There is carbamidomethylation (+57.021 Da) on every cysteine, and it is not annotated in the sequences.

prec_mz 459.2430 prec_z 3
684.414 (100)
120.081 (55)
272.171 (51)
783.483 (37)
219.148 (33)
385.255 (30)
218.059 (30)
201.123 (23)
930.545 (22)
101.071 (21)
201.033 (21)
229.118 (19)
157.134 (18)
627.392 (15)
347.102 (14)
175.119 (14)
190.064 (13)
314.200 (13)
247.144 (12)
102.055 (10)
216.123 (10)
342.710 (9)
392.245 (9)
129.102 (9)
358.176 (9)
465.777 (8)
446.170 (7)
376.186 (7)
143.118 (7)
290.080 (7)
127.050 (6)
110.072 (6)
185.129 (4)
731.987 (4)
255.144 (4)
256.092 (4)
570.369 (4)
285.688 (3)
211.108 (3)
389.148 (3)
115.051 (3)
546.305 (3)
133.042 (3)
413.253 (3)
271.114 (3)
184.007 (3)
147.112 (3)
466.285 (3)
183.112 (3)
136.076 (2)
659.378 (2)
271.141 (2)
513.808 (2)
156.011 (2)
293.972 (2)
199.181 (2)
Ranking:
1. GCEVFVGK[GG]IPR - confident, 99%
Mods: a diglycine remnant of ubiquitin on K8
Chemical formula: C60H98N18O17S
Calculated mass: 1374.7078 Da
Matched intensity: 79%
Bond coverage: 9 of 10
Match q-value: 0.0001
Assignments:
mz,ion
175.119,y1
272.171,y2
385.255,y3
627.392,y4
314.200,y4²⁺
684.414,y5
342.710,y5²⁺
783.483,y6
392.245,y6²⁺
930.545,y7
465.777,y7²⁺
218.059,b2
347.102,b3
446.170,b4
255.144,y2-NH3
190.064,a2
201.123,EV-CO internal
211.108,EV-H2O internal
219.148,VF-CO internal
229.118,EV internal
247.144,VF internal
290.080,CE internal
358.176,EVF-H2O internal
376.186,EVF internal
389.148,CEV internal
413.253,GK[GG]I internal
546.305,FVGK[GG] internal
102.055,imm E
120.081,imm F
133.042,imm C(cam)

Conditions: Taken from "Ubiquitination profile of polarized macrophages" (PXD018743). Origin (species): Mus musculus. The study profiles protein ubiquitination in mouse macrophages polarized by different stimuli. Macrophages treated with PBS (control), LPS (pro-inflammatory) or IL-4 (alternative stimulation) were subjected to ubiquitin-remnant (K-ε-GG) peptide enrichment and label-free LC-MS/MS, one run per condition. Sample details: material: macrophages; treatment: vehicle (PBS); extract: K-ε-GG ubiquitin remnant peptide enrichment. Enzymatic digestion was performed using trypsin. Acquisition: HCD on Q Exactive.